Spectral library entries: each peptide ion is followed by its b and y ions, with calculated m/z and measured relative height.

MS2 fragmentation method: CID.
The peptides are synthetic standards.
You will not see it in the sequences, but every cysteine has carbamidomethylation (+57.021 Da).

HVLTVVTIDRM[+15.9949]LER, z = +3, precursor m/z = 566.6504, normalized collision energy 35
175.119	114 y1
209.126	870 y3++
226.137	26 b4++
237.135	1245 b2
282.644	12 y4++
304.162	40 y2
325.205	25 b6++
350.219	116 b3
360.695	620 y5++
417.246	53 y3
418.208	38 y6++
432.271	15 b8++
451.266	70 b4
474.750	49 y7++
525.274	114 y8++
550.335	209 b5
574.808	61 y9++
624.342	249 y10++
641.353	44 b11++
649.403	108 b6
674.866	1038 y11++
697.895	44 b12++
720.382	204 y5
731.408	10000 y12++
762.416	316 b13++
780.943	2761 y13++
835.409	10 y6
863.535	25 b8
948.493	36 y7
978.562	143 b9
1134.663	8 b10

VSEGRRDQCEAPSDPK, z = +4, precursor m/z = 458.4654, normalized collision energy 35
147.113	137 y1
180.100	21 y3++
187.108	140 b2
229.130	53 b6+++
244.166	3215 y2
267.472	64 b7+++
272.142	1331 y5++
307.661	77 y6++
316.150	49 b3
343.191	81 b6++
359.193	45 y3
372.182	124 y7++
373.172	63 b4
406.516	3867 b10+++
430.195	10000 b11+++
446.225	884 y4
452.197	2095 y8++
464.733	74 b8++
486.897	135 y12+++
491.556	143 b13+++
505.904	154 y13+++
516.227	154 y9++
529.899	3608 b14+++
543.277	7114 y5
548.918	339 y14+++
573.740	108 y10++
577.929	1012 y15+++
609.270	3833 b10++
614.314	475 y6
644.789	6426 b11++
651.791	36 y11++
685.374	25 b6
693.315	43 b12++
758.352	7 y13++
800.401	37 b7
822.873	22 y14++
842.871	59 b15++

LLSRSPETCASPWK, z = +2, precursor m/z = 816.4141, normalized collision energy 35
314.207	183 b3
333.192	689 y2
392.222	62 b7++
425.200	157 y7++
430.245	4119 y3
442.745	196 b8++
470.309	933 b4
517.277	1351 y4
538.247	185 y9++
557.341	1165 b5
558.279	463 b10++
588.314	417 y5
601.795	381 b11++
650.322	581 b12++
654.393	282 b6
659.814	381 y11++
703.330	1791 y12++
743.361	1083 b13++
748.345	796 y6
759.872	578 y13++
783.436	3723 b7
849.392	1732 y7
884.484	807 b8
978.435	102 y8
1044.514	618 b9
1075.488	1523 y9
1115.551	2654 b10
1162.520	1465 y10
1202.583	10000 b11
1299.636	186 b12
1318.621	17 y11
1405.653	287 y12
1485.715	1626 b13

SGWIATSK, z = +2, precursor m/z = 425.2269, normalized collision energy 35
145.061	814 b2
147.113	80 y1
234.145	444 y2
331.140	6758 b3
335.193	1716 y3
353.200	7036 y6++
381.711	168 y7++
406.230	5332 y4
444.224	1743 b4
515.261	993 b5
519.314	10000 y5
616.309	317 b6
703.341	84 b7
705.393	3738 y6
762.414	433 y7

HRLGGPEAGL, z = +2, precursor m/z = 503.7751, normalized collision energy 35
189.123	398 y2
260.160	3018 y3
261.151	487 b5++
294.167	891 b2
309.677	285 b6++
374.198	3215 b7++
389.203	1050 y4
407.251	403 b3
409.717	6489 b8++
438.228	10000 b9++
464.273	821 b4
486.256	6704 y5
521.294	583 b5
543.277	284 y6
600.299	238 y7
618.347	293 b6
713.383	1663 y8
747.390	1580 b7
818.427	394 b8
869.484	487 y9
875.448	888 b9

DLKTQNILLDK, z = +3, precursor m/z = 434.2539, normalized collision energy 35
147.113	370 y1
179.110	46 b3++
188.116	117 y3++
229.118	1591 b2
244.658	324 y4++
262.140	481 y2
301.200	321 y5++
350.685	1855 b6++
357.213	608 b3
358.221	529 y6++
375.224	3201 y3
407.227	5044 b7++
422.250	1930 y7++
463.769	1206 b8++
488.308	10000 y4
520.311	602 b9++
536.822	8857 y9++
577.824	570 b10++
586.320	890 b5
593.364	426 y10++
601.392	1160 y5
700.362	4673 b6
715.435	450 y6
813.446	431 b7
926.531	60 b8

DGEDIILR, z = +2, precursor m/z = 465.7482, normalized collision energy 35
173.056	1057 b2
175.119	1606 y1
257.689	22 y4++
288.203	3979 y2
302.098	2300 b3
315.203	28 y5++
379.724	495 y6++
401.287	10000 y3
408.235	238 y7++
417.125	2184 b4
514.371	2839 y4
530.209	4021 b5
629.398	7080 y5
643.293	1707 b6
756.377	1340 b7
758.441	875 y6
815.462	45 y7